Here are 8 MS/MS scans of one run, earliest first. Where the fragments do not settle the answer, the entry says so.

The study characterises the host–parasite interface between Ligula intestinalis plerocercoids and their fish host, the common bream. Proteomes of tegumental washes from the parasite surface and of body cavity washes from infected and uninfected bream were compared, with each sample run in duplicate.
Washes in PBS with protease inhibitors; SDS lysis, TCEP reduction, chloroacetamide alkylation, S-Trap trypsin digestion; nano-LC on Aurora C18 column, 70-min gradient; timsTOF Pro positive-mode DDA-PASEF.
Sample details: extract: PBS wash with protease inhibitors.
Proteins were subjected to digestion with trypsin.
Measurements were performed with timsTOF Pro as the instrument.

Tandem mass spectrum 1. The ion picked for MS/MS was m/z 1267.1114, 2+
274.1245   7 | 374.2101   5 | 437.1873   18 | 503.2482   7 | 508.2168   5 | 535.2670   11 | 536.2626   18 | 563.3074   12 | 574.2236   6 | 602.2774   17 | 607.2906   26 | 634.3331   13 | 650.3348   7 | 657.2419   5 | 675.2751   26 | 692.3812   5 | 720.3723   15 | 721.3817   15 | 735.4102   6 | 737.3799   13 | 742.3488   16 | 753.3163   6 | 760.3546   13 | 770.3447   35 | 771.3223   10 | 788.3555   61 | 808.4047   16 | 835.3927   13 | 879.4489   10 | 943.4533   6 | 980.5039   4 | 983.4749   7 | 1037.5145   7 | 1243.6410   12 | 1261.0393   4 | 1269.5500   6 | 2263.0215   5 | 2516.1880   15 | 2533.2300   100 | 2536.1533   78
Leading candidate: AWNSDTLPIYEPGLNEVVLSC(+57.02)R
Posterior probability: 90%
Other candidates: none close
Explained intensity: 43% | Order not shown by the fragments: A1-D5, P8-E11, P12-V17, L19-R22
Explained peaks:
274.1245   7 ? | 374.2101   5 ? | 437.1873   18 ? | 503.2482   7 int PIYE | 508.2168   5 ? | 535.2670   11 y4 | 536.2626   18 ? | 563.3074   12 ? | 574.2236   6 b5 | 602.2774   17 ? | 607.2906   26 ? | 634.3331   13 y5 | 650.3348   7 ? | 657.2419   5 ? | 675.2751   26 b6 | 692.3812   5 ? | 720.3723   15 ? | 721.3817   15 ? | 735.4102   6 ? | 737.3799   13 ? | 742.3488   16 ? | 753.3163   6 ? | 760.3546   13 ? | 770.3447   35 b7-H2O | 771.3223   10 b7-NH3 | 788.3555   61 b7 | 808.4047   16 ? | 835.3927   13 ? | 879.4489   10 ? | 943.4533   6 ? | 980.5039   4 y17^2 | 983.4749   7 ? | 1037.5145   7 ? | 1243.6410   12 y11 | 1261.0393   4 ? | 1269.5500   6 ? | 2263.0215   5 ? | 2516.1880   15 ? | 2533.2300   100 prec | 2536.1533   78 ?

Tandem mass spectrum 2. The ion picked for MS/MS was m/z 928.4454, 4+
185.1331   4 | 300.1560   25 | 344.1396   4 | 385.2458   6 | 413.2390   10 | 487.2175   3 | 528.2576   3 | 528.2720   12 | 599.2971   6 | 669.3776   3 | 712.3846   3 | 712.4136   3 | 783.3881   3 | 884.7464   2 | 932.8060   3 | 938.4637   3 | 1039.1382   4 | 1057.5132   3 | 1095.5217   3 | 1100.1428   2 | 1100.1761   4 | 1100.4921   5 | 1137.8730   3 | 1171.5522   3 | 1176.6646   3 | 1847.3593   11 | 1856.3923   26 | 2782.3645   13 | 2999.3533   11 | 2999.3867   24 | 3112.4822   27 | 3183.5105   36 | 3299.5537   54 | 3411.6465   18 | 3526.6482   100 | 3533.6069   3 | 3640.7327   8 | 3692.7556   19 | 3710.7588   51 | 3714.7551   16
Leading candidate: ALDLDALDNSHPIEVDVGHPSEVDEIFDAISYSK
Posterior probability: 60%
Other candidates: none close
Explained peaks:
185.1331   4 ? | 300.1560   25 b3 | 344.1396   4 ? | 385.2458   6 a4 | 413.2390   10 b4 | 487.2175   3 ? | 528.2576   3 ? | 528.2720   12 b5 | 599.2971   6 b6 | 669.3776   3 ? | 712.3846   3 b7 | 712.4136   3 ? | 783.3881   3 y7 | 884.7464   2 ? | 932.8060   3 ? | 938.4637   3 ? | 1039.1382   4 ? | 1057.5132   3 ? | 1095.5217   3 y20-NH3^2 | 1100.1428   2 ? | 1100.1761   4 y30^3 | 1100.4921   5 ? | 1137.8730   3 y31^3 | 1171.5522   3 ? | 1176.6646   3 ? | 1847.3593   11 ? | 1856.3923   26 ? | 2782.3645   13 ? | 2999.3533   11 ? | 2999.3867   24 y27 | 3112.4822   27 y28 | 3183.5105   36 y29 | 3299.5537   54 ? | 3411.6465   18 y31 | 3526.6482   100 y32 | 3533.6069   3 ? | 3640.7327   8 ? | 3692.7556   19 ? | 3710.7588   51 prec | 3714.7551   16 ?

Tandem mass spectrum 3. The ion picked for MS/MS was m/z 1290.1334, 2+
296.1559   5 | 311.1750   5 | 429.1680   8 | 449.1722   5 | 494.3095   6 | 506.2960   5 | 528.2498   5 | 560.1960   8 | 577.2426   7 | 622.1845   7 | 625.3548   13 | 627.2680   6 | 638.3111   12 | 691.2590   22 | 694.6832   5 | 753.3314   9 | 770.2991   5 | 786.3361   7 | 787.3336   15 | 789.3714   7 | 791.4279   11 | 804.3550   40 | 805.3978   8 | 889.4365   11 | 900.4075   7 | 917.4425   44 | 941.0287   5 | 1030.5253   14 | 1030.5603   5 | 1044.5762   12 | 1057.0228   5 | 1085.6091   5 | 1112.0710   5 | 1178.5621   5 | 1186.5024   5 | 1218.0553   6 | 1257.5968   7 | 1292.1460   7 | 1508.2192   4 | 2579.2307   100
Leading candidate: NQDAFDIIITDSSDPVGPAESLFK
Posterior probability: 90%
Other candidates: none close
Explained intensity: 39% | Order not shown by the fragments: N1-A4, F5-D6, T10-D14, P15-G17, P18-K24
Explained peaks:
296.1559   5 ? | 311.1750   5 ? | 429.1680   8 b4 | 449.1722   5 ? | 494.3095   6 ? | 506.2960   5 ? | 528.2498   5 ? | 560.1960   8 ? | 577.2426   7 ? | 622.1845   7 ? | 625.3548   13 ? | 627.2680   6 ? | 638.3111   12 ? | 691.2590   22 b6 | 694.6832   5 ? | 753.3314   9 ? | 770.2991   5 ? | 786.3361   7 b7-H2O | 787.3336   15 b7-NH3 | 789.3714   7 ? | 791.4279   11 y7 | 804.3550   40 b7 | 805.3978   8 ? | 889.4365   11 ? | 900.4075   7 b8-NH3 | 917.4425   44 b8 | 941.0287   5 ? | 1030.5253   14 b9 | 1030.5603   5 ? | 1044.5762   12 y10 | 1057.0228   5 ? | 1085.6091   5 ? | 1112.0710   5 ? | 1178.5621   5 ? | 1186.5024   5 ? | 1218.0553   6 ? | 1257.5968   7 ? | 1292.1460   7 ? | 1508.2192   4 ? | 2579.2307   100 ?

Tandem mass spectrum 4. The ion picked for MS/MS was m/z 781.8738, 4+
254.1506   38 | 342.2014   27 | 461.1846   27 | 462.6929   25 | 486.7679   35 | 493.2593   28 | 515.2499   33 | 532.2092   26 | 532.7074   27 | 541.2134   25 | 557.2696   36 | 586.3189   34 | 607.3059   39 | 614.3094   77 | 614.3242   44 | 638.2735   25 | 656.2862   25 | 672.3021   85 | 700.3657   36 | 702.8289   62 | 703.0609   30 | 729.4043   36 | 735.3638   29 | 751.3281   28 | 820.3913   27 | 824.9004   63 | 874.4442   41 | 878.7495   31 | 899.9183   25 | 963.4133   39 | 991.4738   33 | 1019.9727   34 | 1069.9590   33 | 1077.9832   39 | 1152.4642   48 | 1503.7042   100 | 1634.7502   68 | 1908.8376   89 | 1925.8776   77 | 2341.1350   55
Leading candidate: VTAINDPFIDLQYMVYMFKYDSTHGR
Posterior probability: 90%
Other candidates: none close
Explained intensity: 43% | Order not shown by the fragments: V1-D6, P7-D10, Q12-Y13, Y16-Y20, S22-R26
Explained peaks:
254.1506   38 b3-H2O | 342.2014   27 int IDL | 461.1846   27 ? | 462.6929   25 ? | 486.7679   35 ? | 493.2593   28 ? | 515.2499   33 ? | 532.2092   26 ? | 532.7074   27 ? | 541.2134   25 ? | 557.2696   36 y5 | 586.3189   34 a6 | 607.3059   39 ? | 614.3094   77 b6 | 614.3242   44 ? | 638.2735   25 ? | 656.2862   25 ? | 672.3021   85 y6 | 700.3657   36 ? | 702.8289   62 y11^2 | 703.0609   30 ? | 729.4043   36 ? | 735.3638   29 ? | 751.3281   28 ? | 820.3913   27 ? | 824.9004   63 ? | 874.4442   41 ? | 878.7495   31 ? | 899.9183   25 ? | 963.4133   39 ? | 991.4738   33 ? | 1019.9727   34 y16^2 | 1069.9590   33 ? | 1077.9832   39 ? | 1152.4642   48 ? | 1503.7042   100 y12 | 1634.7502   68 y13 | 1908.8376   89 y15-NH3 | 1925.8776   77 y15 | 2341.1350   55 ?

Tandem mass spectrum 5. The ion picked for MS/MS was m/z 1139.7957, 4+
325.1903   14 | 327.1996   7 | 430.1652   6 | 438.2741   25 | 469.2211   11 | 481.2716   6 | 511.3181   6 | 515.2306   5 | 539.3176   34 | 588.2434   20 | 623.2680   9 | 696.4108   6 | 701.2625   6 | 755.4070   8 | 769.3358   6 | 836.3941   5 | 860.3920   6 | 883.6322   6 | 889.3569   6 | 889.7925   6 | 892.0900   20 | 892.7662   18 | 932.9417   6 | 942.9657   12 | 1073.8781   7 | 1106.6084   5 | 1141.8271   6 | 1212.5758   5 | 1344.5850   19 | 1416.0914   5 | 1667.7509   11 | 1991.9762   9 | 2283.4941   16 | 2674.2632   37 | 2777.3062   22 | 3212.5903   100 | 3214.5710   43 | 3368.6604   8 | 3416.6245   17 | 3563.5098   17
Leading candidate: EAMQQADDWLGVPQVITPEEIVDPNVDEHSVMTYLSQFPK
Posterior probability: 60%
Other candidates: none close
Explained peaks:
325.1903   14 ? | 327.1996   7 ? | 430.1652   6 ? | 438.2741   25 ? | 469.2211   11 ? | 481.2716   6 ? | 511.3181   6 ? | 515.2306   5 ? | 539.3176   34 int PQVIT | 588.2434   20 b5 | 623.2680   9 ? | 696.4108   6 ? | 701.2625   6 ? | 755.4070   8 ? | 769.3358   6 ? | 836.3941   5 ? | 860.3920   6 ? | 883.6322   6 ? | 889.3569   6 ? | 889.7925   6 ? | 892.0900   20 y23^3 | 892.7662   18 ? | 932.9417   6 ? | 942.9657   12 ? | 1073.8781   7 ? | 1106.6084   5 ? | 1141.8271   6 ? | 1212.5758   5 ? | 1344.5850   19 b12 | 1416.0914   5 ? | 1667.7509   11 ? | 1991.9762   9 ? | 2283.4941   16 ? | 2674.2632   37 y23 | 2777.3062   22 ? | 3212.5903   100 y28 | 3214.5710   43 ? | 3368.6604   8 y30 | 3416.6245   17 ? | 3563.5098   17 ?

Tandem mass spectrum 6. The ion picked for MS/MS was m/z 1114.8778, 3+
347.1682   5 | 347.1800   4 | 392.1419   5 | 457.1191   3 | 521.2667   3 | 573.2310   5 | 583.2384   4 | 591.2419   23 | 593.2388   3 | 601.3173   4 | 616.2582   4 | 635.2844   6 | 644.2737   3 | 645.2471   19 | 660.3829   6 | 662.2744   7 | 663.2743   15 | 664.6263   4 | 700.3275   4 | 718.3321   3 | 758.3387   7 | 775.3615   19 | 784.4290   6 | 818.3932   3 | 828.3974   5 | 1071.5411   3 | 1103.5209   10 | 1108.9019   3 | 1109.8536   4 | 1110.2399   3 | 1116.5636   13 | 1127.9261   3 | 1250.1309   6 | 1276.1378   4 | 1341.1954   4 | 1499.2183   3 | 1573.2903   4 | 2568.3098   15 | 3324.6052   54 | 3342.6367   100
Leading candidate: QAFDEAIAELDTLNEDSYKDSTLIMQLLR
Posterior probability: 60%
Other candidates: none close
Explained peaks:
347.1682   5 b3 | 347.1800   4 ? | 392.1419   5 int FDE | 457.1191   3 ? | 521.2667   3 ? | 573.2310   5 b5-H2O | 583.2384   4 ? | 591.2419   23 b5 | 593.2388   3 ? | 601.3173   4 ? | 616.2582   4 ? | 635.2844   6 ? | 644.2737   3 b6-H2O | 645.2471   19 b6-NH3 | 660.3829   6 y5 | 662.2744   7 b6 | 663.2743   15 ? | 664.6263   4 ? | 700.3275   4 ? | 718.3321   3 ? | 758.3387   7 b7-NH3 | 775.3615   19 b7 | 784.4290   6 y13^2 | 818.3932   3 ? | 828.3974   5 b8-H2O | 1071.5411   3 ? | 1103.5209   10 ? | 1108.9019   3 prec-H2O^3 | 1109.8536   4 ? | 1110.2399   3 ? | 1116.5636   13 ? | 1127.9261   3 ? | 1250.1309   6 ? | 1276.1378   4 y22-NH3^2 | 1341.1954   4 y23^2 | 1499.2183   3 ? | 1573.2903   4 ? | 2568.3098   15 y22 | 3324.6052   54 ? | 3342.6367   100 prec

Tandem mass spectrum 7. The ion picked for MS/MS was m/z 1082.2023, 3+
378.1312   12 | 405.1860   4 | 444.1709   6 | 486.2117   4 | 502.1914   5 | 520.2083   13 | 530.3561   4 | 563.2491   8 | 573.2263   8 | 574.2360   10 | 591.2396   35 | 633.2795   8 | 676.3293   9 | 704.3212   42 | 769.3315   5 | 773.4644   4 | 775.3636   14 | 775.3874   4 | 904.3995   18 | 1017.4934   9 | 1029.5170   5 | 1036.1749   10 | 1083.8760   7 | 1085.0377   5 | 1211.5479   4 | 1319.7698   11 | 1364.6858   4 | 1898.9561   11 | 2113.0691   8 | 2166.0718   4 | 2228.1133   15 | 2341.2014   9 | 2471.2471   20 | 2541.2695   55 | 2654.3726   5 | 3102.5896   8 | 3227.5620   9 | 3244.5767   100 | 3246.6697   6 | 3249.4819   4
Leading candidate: AAFDDAIAELDTLSEDSYKDSTLIMQLLR
Posterior probability: 90%
Other candidates: none close
Explained intensity: 73% | Order not shown by the fragments: A1-D5, T12-L13, S14-L23, I24-R29
Explained peaks:
378.1312   12 int FDD | 405.1860   4 ? | 444.1709   6 ? | 486.2117   4 ? | 502.1914   5 b5-H2O | 520.2083   13 b5 | 530.3561   4 ? | 563.2491   8 a6 | 573.2263   8 b6-H2O | 574.2360   10 ? | 591.2396   35 b6 | 633.2795   8 ? | 676.3293   9 a7 | 704.3212   42 b7 | 769.3315   5 ? | 773.4644   4 y6 | 775.3636   14 b8 | 775.3874   4 ? | 904.3995   18 b9 | 1017.4934   9 b10 | 1029.5170   5 ? | 1036.1749   10 ? | 1083.8760   7 ? | 1085.0377   5 ? | 1211.5479   4 ? | 1319.7698   11 ? | 1364.6858   4 ? | 1898.9561   11 y16 | 2113.0691   8 y18 | 2166.0718   4 ? | 2228.1133   15 y19 | 2341.2014   9 y20 | 2471.2471   20 ? | 2541.2695   55 y22 | 2654.3726   5 y23 | 3102.5896   8 ? | 3227.5620   9 ? | 3244.5767   100 prec | 3246.6697   6 ? | 3249.4819   4 ?

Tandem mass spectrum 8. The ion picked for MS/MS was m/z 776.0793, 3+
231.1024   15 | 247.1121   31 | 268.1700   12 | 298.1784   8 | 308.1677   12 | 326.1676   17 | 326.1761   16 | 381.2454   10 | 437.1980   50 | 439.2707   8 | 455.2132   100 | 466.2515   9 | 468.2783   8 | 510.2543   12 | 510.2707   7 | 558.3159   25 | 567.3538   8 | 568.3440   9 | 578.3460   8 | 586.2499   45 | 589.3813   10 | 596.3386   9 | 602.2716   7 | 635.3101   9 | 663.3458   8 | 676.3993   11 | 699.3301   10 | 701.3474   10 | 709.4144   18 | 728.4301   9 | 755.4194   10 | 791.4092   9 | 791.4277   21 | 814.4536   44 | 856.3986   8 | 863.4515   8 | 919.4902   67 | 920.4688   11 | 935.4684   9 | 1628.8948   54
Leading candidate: (-17.03)-QLTEMLPGILSQLGADSLTSLR
Posterior probability: 90%
Other candidates: none close
Explained intensity: 52% | Order not shown by the fragments: Q1-T3, P7-L13, G14-A15, S17-R22
Explained peaks:
231.1024   15 ? | 247.1121   31 ? | 268.1700   12 ? | 298.1784   8 a3 | 308.1677   12 ? | 326.1676   17 b3 | 326.1761   16 ? | 381.2454   10 ? | 437.1980   50 b4-H2O | 439.2707   8 ? | 455.2132   100 b4 | 466.2515   9 ? | 468.2783   8 int PGILS | 510.2543   12 ? | 510.2707   7 ? | 558.3159   25 ? | 567.3538   8 ? | 568.3440   9 ? | 578.3460   8 ? | 586.2499   45 b5 | 589.3813   10 ? | 596.3386   9 int PGILSQ | 602.2716   7 ? | 635.3101   9 ? | 663.3458   8 ? | 676.3993   11 y6 | 699.3301   10 b6 | 701.3474   10 ? | 709.4144   18 ? | 728.4301   9 ? | 755.4194   10 ? | 791.4092   9 ? | 791.4277   21 y7 | 814.4536   44 y16^2 | 856.3986   8 ? | 863.4515   8 ? | 919.4902   67 y9 | 920.4688   11 ? | 935.4684   9 ? | 1628.8948   54 ?